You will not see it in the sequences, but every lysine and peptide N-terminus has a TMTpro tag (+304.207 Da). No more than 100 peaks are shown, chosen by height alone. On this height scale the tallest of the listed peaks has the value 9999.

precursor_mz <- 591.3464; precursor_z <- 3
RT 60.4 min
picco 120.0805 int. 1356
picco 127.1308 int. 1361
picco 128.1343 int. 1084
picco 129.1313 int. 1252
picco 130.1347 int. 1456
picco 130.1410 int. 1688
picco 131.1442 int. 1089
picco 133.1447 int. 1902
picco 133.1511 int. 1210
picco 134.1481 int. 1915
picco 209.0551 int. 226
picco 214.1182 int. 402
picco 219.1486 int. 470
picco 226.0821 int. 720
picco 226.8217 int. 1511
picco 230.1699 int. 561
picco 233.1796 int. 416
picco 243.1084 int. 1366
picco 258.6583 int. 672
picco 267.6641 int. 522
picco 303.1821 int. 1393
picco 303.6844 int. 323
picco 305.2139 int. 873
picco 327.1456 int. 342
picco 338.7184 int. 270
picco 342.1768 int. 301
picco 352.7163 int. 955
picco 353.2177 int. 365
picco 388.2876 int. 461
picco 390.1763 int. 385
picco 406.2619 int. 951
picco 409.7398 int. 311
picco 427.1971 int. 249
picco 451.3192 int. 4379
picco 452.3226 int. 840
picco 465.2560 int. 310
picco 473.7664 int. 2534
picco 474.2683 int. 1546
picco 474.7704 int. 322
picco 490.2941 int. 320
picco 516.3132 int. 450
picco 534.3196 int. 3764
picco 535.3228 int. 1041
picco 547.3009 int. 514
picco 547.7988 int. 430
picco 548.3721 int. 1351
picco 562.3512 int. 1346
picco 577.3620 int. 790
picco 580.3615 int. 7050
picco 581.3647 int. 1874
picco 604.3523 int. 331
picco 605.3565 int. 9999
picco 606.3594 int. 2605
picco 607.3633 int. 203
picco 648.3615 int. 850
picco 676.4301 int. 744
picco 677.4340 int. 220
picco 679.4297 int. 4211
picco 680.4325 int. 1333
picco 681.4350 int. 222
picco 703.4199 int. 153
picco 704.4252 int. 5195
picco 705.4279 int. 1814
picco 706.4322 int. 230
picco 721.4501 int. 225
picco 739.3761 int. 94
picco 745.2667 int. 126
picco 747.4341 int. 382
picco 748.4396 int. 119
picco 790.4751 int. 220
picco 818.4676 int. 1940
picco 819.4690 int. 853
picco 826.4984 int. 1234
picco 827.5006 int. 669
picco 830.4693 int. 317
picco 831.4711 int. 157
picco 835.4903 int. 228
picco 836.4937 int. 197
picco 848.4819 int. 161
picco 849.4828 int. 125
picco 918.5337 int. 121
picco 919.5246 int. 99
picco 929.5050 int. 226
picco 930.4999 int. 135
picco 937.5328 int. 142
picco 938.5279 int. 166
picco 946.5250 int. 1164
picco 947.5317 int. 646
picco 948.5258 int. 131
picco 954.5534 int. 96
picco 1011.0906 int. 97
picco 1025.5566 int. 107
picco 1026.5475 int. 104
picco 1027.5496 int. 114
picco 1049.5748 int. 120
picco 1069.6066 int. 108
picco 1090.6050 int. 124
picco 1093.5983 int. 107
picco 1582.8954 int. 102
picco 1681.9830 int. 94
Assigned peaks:
451.3192 y1 +K
580.3615 y2 +E
679.4297 y3 +V
826.4984 y4 +F
954.5534 y5 +Q
406.2619 b1 +T
534.3196 b2 +Q
605.3565 b3 +A
704.4252 b4 +V
818.4676 b5 +N
946.5250 b6 +Q
1093.5983 b7 +F
562.3512 y2-H2O
937.5328 y5-NH3
516.3132 b2-H2O
929.5050 b6-NH3
577.3620 a3
676.4301 a4
790.4751 a5
918.5337 a6
214.1182 VN internal
243.1084 NQ internal
342.1768 VNQ internal
390.1763 NQF internal
120.0805 imm(F)
305.2139 cleaved tag
127.1308 reporter
128.1343 reporter
129.1313 reporter
130.1347 reporter
130.1410 reporter
131.1442 reporter
133.1447 reporter
133.1511 reporter
134.1481 reporter
452.3226 y1 13C
535.3228 b2 13C
581.3647 y2 13C
606.3594 b3 13C
607.3633 b3 13C2
677.4340 a4 13C
680.4325 y3 13C
681.4350 y3 13C2
705.4279 b4 13C
706.4322 b4 13C2
819.4690 b5 13C
827.5006 y4 13C
938.5279 y5-NH3 13C
947.5317 b6 13C
Putative peptide: TQAVNQFVEK
Conf.: secure, 99%
Modified residues: only the fixed ones | Formula: C67[13C]14H132N16[15N]4O23 | Calculated monoisotopic mass: 1771.0125 Da | Precursor error: +2.7 ppm | Bonds covered: 9 of 9 | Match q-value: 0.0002 | Taxon: Bdellovibrio bacteriovorus | Measured neutral mass: 1771.017 Da
Probable second peptide in the scan: ANTGVTLEPINSQNAPK/4 at m/z 591.34, with b2 490.2941, y2 548.3721, b4 648.3615, b5 747.4341, b6 848.4819, b8 1090.6050

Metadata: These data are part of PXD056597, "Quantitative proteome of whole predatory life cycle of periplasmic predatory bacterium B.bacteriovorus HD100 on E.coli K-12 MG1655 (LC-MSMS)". Derived from Bdellovibrio bacteriovorus HD100. Sample conditions: strain: HD100 and K-12 MG1655; material: cell pellet; genotype: wild type; medium: Ca/HEPES buffer. The peptides come from proteins digested with trypsin. Recorded on Orbitrap Fusion Lumos.